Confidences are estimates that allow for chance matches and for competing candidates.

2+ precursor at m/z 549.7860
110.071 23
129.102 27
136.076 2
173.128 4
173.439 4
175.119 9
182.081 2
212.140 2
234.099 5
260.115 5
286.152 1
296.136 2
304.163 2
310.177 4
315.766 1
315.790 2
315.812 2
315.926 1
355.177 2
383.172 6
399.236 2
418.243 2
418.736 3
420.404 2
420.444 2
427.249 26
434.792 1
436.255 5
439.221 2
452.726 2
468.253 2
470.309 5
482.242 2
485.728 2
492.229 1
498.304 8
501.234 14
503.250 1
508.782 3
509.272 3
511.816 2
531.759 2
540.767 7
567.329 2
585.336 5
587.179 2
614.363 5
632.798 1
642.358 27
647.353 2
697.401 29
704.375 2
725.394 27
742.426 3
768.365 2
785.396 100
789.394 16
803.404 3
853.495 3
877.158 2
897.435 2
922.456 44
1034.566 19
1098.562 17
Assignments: 642.358 = b_6; 725.394 = b_7-64; 1098.562 = p; 789.394 = b_7; 498.304 = b_4; 585.336 = b_5; 614.363 = a_6; 470.309 = a_4; 310.177 = y_2; 853.495 = b_8-64; 136.076 = Y immonium; 567.329 = b_5-18; 399.236 = b_3; 182.081 = y_1; 286.152 = b_2
Possible peptides:
1) REIVSGM[Oxidation]KY | 0.90
Backbone bonds with an ion: 7 of 8 | Source protein: Rho GDP-dissociation inhibitor 1 (ARHGDIA, P52565) | Residues: 120-128 | Order taken from the database: R1-E2

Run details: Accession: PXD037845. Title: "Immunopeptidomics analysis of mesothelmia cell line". Sample species: Homo sapiens. Keep in mind that nobody digested this sample with a protease before measuring it. MS/MS acquired on Orbitrap Fusion.